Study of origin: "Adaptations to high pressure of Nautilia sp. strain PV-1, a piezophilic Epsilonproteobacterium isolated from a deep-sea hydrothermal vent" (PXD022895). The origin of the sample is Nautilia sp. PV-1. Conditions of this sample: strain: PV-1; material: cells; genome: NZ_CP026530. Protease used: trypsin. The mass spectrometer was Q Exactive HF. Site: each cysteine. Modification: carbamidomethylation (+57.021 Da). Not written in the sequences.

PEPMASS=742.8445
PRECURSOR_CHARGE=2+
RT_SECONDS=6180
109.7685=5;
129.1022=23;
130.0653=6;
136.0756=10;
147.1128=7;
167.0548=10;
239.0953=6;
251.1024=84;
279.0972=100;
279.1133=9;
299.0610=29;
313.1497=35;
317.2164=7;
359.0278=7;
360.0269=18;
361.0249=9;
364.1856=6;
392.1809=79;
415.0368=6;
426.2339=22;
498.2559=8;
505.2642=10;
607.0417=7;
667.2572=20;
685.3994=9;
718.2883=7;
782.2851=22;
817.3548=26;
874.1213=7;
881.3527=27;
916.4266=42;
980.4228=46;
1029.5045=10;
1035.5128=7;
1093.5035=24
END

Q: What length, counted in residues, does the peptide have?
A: 12 amino acid residues.

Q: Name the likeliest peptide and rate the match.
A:
1. DYLIVVDEM(+15.99)DEK (99%)

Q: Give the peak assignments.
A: 129.1022 [y1-H2O] | 136.0756 [imm(Y)] | 147.1128 [y1] | 251.1024 [a2] | 279.0972 [b2] | 364.1856 [a3] | 392.1809 [b3] | 505.2642 [b4] | 667.2572 [y5] | 718.2883 [y6-CH4SO] | 782.2851 [y6] | 817.3548 [y7-CH4SO] | 881.3527 [y7] | 916.4266 [y8-CH4SO] | 980.4228 [y8] | 1029.5045 [y9-CH4SO] | 1093.5035 [y9]

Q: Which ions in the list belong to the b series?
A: b2, b3 and b4.

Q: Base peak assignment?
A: It is b2 at m/z 279.0972: the first 2 residues (DY), charge 1+.

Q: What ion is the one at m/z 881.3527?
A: Peak m/z 881.3527 -> y7: the last 7 residues (VDEMDEK), charge 1+.

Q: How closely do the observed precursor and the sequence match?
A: Theoretical m/z = 742.8449, thus error = -0.5 ppm.